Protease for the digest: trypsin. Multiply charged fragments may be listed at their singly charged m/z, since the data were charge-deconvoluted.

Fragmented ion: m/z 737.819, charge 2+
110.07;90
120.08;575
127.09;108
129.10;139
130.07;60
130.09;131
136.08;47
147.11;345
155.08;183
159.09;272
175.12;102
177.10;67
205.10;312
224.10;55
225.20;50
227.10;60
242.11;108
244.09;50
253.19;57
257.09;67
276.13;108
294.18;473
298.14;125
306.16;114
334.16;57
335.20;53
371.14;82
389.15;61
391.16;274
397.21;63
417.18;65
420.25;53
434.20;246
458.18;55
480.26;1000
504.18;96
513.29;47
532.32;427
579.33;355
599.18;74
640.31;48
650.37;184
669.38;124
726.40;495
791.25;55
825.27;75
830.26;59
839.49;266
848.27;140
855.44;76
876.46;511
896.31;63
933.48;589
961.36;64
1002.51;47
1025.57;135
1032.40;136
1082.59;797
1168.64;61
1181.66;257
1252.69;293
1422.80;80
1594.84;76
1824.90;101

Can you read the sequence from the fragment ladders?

Since the precursor at m/z 737.819 has charge 2+, its neutral mass is 1473.623 Da.

y series, read from the C-terminus, beginning at water plus a proton (19.018):
y1 147.11: +128.09 = K
y2 294.18: +147.07 = F
y3 480.26: +186.08 = W
y4 579.33: +99.07 = V
y5 650.37: +71.04 = A
y7 876.46: +226.09 = tentatively E + P, order unknown
y8 933.48: +57.02 = G
From the last y ion to the intact peptide (MH+): 541.15 = a gap, not read here

b series (read from the N-terminus; start 1.007, a proton):
b2 205.10: +204.09 = tentatively F + G, order unknown
b3 276.13: +71.03 = A
b4 391.16: +115.03 = D
b? 599.18: +208.02 = a gap, not read here
b? 825.27: +226.09 = tentatively E + P, order unknown
b? 896.31: +71.04 = A

The complement of y 933.48 lies 151.00 from b 391.16: C(+47.98)

So far the sequence reads {204.09}ADC(+47.98)G{226.09}AVWFK, with masses in place of the unread parts.

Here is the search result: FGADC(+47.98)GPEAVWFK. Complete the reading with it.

FG weighs 204.090, for the gap of 204.09.
PE weighs 226.095, for the gap of 226.09.
Total: 1473.623 Da calculated, 1473.623 Da from the precursor.

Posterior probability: 0.90
Peak labels: y3 480.26; y8 933.48; imm(F) 120.08; y7 876.46; y2 294.18; y4 579.33; y1 147.11; b2 205.10; b4 391.16; imm(W) 159.09; y5 650.37; internal GP 155.08; y1-18 129.10; y1-17 130.09; internal PEA 298.14; internal WF-28 306.16; internal GP-28 127.09; b3 276.13; b8 825.27; b6 599.18; a2 177.10; internal PEAV 397.21; b9 896.31; internal PE 227.10; internal WF 334.16; internal GAD 244.09